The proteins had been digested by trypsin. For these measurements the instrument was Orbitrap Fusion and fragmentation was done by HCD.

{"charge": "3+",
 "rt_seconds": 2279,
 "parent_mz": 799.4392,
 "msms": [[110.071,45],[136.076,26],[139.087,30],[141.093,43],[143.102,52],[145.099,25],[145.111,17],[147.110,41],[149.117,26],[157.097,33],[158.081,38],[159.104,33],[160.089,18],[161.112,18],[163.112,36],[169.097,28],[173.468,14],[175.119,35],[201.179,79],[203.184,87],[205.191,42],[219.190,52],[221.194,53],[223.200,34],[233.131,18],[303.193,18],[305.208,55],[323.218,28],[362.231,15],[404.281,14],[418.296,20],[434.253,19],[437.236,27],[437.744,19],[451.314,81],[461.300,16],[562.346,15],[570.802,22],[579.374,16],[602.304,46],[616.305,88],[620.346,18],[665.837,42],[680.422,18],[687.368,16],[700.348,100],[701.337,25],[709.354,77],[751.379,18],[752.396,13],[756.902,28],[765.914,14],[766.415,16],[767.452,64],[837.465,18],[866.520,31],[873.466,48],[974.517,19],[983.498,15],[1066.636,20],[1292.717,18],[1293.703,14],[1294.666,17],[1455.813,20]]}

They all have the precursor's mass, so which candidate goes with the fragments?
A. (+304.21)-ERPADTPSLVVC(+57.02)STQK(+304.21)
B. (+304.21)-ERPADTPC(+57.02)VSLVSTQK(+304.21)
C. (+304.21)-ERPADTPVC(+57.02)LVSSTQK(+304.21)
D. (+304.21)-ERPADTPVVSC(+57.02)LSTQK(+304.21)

It is B, (+304.21)-ERPADTPC(+57.02)VSLVSTQK(+304.21). b and y ions with a match: 8 for A, 13 for B, 10 for C and 8 for D.

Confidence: 0.99
Peak identities: [(451.314, "y1"), (579.374, "y2"), (680.422, "y3"), (767.452, "y4"), (866.520, "y5"), (1066.636, "y7"), (434.253, "b1"), (873.466, "b5"), (437.236, "b5++"), (974.517, "b6"), (616.305, "b8++"), (665.837, "b9++"), (709.354, "b10++"), (562.346, "y2-NH3"), (700.348, "b10-H2O++")]